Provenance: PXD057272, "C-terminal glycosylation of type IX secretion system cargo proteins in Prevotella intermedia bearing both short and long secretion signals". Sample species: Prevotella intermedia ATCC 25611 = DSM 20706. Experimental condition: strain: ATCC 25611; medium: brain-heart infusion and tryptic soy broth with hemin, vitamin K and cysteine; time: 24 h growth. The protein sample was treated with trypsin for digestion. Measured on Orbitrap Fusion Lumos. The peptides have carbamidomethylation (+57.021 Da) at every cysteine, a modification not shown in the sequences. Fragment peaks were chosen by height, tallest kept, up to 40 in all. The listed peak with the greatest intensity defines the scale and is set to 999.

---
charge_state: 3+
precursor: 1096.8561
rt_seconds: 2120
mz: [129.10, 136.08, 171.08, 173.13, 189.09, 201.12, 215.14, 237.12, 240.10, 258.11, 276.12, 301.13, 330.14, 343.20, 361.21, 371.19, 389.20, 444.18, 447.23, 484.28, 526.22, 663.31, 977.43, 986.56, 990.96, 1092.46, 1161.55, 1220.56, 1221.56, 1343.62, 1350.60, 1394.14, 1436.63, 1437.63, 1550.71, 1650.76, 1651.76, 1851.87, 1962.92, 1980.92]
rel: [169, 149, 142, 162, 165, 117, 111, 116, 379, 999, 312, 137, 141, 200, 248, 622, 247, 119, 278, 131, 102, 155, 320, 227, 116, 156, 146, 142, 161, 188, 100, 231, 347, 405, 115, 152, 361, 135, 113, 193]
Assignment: unidentified
Observed mass: 3287.546 Da